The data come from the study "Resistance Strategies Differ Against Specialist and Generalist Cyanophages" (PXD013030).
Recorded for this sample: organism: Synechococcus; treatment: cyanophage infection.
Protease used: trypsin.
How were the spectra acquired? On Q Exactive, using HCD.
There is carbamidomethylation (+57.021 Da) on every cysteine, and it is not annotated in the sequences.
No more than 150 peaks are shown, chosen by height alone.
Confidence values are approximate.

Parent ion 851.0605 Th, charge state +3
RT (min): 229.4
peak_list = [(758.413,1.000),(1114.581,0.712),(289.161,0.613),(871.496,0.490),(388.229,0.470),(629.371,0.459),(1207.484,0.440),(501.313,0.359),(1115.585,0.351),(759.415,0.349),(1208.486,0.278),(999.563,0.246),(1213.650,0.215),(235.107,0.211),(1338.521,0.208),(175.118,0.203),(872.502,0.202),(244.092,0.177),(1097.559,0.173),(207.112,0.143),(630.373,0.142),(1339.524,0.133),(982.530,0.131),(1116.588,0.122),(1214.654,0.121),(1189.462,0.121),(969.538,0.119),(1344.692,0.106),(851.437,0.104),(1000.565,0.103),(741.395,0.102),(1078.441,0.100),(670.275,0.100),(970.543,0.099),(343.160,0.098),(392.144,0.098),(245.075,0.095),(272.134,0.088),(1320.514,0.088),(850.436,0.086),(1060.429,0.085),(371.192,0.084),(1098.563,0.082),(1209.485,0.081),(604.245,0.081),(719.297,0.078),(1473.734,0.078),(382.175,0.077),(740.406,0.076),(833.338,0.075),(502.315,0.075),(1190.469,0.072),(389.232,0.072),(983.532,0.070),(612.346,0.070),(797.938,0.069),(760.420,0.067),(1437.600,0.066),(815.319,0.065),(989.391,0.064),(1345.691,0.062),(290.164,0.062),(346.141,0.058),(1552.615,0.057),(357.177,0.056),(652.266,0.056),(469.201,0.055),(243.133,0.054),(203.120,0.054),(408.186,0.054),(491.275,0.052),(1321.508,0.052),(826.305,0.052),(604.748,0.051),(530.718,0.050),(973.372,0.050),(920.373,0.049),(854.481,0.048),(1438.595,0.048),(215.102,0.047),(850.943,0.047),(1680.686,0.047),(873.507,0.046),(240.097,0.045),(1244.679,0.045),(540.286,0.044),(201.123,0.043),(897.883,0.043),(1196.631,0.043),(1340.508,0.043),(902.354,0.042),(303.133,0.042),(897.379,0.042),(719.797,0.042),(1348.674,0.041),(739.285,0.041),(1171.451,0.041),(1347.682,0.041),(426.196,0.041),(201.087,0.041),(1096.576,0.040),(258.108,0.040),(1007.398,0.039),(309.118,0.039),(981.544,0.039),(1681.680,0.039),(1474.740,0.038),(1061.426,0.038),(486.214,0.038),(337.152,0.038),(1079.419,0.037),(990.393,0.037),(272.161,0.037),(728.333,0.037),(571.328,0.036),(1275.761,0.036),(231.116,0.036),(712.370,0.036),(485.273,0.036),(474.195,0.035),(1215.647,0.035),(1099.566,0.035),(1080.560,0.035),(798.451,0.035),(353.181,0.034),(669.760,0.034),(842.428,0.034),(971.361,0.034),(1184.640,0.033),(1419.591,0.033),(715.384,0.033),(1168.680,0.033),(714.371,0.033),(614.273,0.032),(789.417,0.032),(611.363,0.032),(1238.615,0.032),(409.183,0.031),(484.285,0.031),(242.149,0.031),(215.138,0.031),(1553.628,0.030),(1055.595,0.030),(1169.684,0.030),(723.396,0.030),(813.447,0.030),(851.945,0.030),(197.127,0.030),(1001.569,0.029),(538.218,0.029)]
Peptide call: YAFSGGSYSSAEMVDQLEQLVNR
Match probability: 0.99
Lower-ranked matches: nothing close
Molecular formula: C110H167N29O39S
Calculated monoisotopic mass: 2550.1697 Da
Precursor error: -3.9 ppm
Intensity explained: 78%
Backbone bonds with an ion: 19 of 22
Measured neutral mass: 2550.160 Da
Stretches of unproven order: Y1-A2, G5-S7
Peak annotations: y1 = 175.118 | internal-AE = 201.087 | internal-MV-CO = 203.120 | a2 = 207.112 | internal-VD = 215.102 | internal-LE-CO = 215.138 | internal-MV = 231.116 | b2 = 235.107 | internal-EQ-H2O = 240.097 | internal-QL = 242.149 | internal-LE = 243.133 | internal-DQ = 244.092 | internal-EQ = 258.108 | y2-NH3 = 272.134 | y2 = 289.161 | y2+i = 290.164 | internal-VDQ = 343.160 | internal-MVD = 346.141 | internal-DQL = 357.177 | y6-NH3^2 = 371.192 | b3 = 382.175 | y3 = 388.229 | y3+i = 389.232 | b4 = 469.201 | y4-NH3 = 484.285 | y8-H2O^2 = 491.275 | y4 = 501.313 | y4+i = 502.315 | y5-NH3 = 612.346 | y5 = 629.371 | y5+i = 630.373 | b7-H2O = 652.266 | b7 = 670.275 | y6-H2O = 740.406 | y6 = 758.413 | y6+i = 759.415 | y6+2i = 760.420 | b8 = 833.338 | y7 = 871.496 | y7+i = 872.502 | y7+2i = 873.507 | b9 = 920.373 | y8-H2O = 981.544 | y8-NH3 = 982.530 | y8-NH3+i = 983.532 | b10-H2O = 989.391 | b10-H2O+i = 990.393 | y8 = 999.563 | y8+i = 1000.565 | y8+2i = 1001.569 | b10 = 1007.398 | b11-H2O = 1060.429 | b11-H2O+i = 1061.426 | b11 = 1078.441 | y9-H2O = 1096.576 | y9-NH3 = 1097.559 | y9-NH3+i = 1098.563 | y9-NH3+2i = 1099.566 | y9 = 1114.581 | y9+i = 1115.585 | y9+2i = 1116.588 | y10-NH3 = 1196.631 | b12 = 1207.484 | b12+i = 1208.486 | b12+2i = 1209.485 | y10 = 1213.650 | y10+i = 1214.654 | y10+2i = 1215.647 | b13-H2O = 1320.514 | b13-H2O+i = 1321.508 | b13 = 1338.521 | b13+i = 1339.524 | y11 = 1344.692 | y11+i = 1345.691 | b14-H2O = 1419.591 | b14 = 1437.600 | b14+i = 1438.595 | y12 = 1473.734 | y12+i = 1474.740 | b15 = 1552.615 | b15+i = 1553.628 | b16 = 1680.686 | b16+i = 1681.680